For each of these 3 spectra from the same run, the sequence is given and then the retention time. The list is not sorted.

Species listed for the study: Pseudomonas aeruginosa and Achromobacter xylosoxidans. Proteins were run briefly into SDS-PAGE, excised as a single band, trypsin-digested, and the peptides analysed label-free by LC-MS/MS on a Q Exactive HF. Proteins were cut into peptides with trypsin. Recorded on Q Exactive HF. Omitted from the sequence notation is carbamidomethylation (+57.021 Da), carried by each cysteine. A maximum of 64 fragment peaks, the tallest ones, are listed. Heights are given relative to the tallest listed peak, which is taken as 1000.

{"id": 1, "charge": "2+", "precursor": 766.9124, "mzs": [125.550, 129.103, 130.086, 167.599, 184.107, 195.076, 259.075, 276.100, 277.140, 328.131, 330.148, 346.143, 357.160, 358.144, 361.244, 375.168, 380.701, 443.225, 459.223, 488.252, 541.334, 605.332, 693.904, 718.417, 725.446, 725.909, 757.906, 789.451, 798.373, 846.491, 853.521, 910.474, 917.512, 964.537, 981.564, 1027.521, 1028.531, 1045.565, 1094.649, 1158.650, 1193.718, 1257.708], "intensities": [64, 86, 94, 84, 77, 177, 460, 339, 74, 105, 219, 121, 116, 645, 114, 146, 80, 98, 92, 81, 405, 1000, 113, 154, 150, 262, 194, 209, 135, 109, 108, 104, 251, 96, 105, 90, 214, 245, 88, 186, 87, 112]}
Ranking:
1. QM[Oxidation]VLQQALPM[Oxidation]TLK: very high
Fragment annotation:
605.33: y5
358.14: b3-NH3
259.08: b2-NH3
541.33: y5-CH4SO
276.10: b2
917.51: y8
1045.57: y9
1028.53: y9-NH3
789.45: y7
757.91: parent-H2O 2+
1158.65: y10
718.42: y6
375.17: b3
798.37: b7-NH3
346.14: internal PM[Oxidation]T
357.16: b3-H2O
361.24: y3
1257.71: y11
328.13: internal PM[Oxidation]T-H2O
981.56: y9-CH4SO
910.47: b8-H2O
130.09: y1-NH3
459.22: internal LPM[Oxidation]T
1094.65: y10-CH4SO
1193.72: y11-CH4SO
129.10: y1-H2O
488.25: b4
Eluted at 50.8 min

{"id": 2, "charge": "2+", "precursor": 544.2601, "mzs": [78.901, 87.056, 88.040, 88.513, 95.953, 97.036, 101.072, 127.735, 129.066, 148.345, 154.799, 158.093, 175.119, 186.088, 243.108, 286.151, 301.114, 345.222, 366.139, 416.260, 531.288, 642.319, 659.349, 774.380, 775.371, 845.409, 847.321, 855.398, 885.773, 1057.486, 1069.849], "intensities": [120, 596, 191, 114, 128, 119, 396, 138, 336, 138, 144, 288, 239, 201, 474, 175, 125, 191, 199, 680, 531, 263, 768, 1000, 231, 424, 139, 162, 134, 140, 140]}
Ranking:
1. GANADQDAGIR: very high
Fragment annotation:
774.38: y7
659.35: y6
416.26: y4
87.06: Imm-N
531.29: y5
243.11: b3
845.41: y8
101.07: a2
129.07: b2
158.09: y1-NH3
642.32: y6-NH3
175.12: y1
186.09: internal AN
88.04: Imm-D
345.22: y3
301.11: internal NAD
Eluted at 13.8 min

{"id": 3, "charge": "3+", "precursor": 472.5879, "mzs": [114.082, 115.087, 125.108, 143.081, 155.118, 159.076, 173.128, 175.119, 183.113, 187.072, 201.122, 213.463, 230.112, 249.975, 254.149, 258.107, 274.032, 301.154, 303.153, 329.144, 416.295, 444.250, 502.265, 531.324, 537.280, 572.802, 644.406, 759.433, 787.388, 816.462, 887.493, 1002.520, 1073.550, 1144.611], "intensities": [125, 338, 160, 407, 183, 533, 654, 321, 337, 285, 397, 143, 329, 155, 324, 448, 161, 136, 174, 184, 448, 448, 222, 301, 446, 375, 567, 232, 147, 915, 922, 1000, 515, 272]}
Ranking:
1. LSAAADAGDLDKLR: very high
Fragment annotation:
1002.52: y9
887.49: y8
816.46: y7
173.13: a2
644.41: y5
159.08: internal SA
1073.55: y10
416.30: y3
258.11: internal AAD
444.25: y8 2+
537.28: y10 2+
143.08: internal AA
201.12: b2
572.80: y11 2+
115.09: internal AA-CO
183.11: b2-H2O
230.11: internal SAA
254.15: b3-H2O
175.12: y1
531.32: y4
187.07: internal AD
759.43: y6
329.14: internal AAAD
Eluted at 39.5 min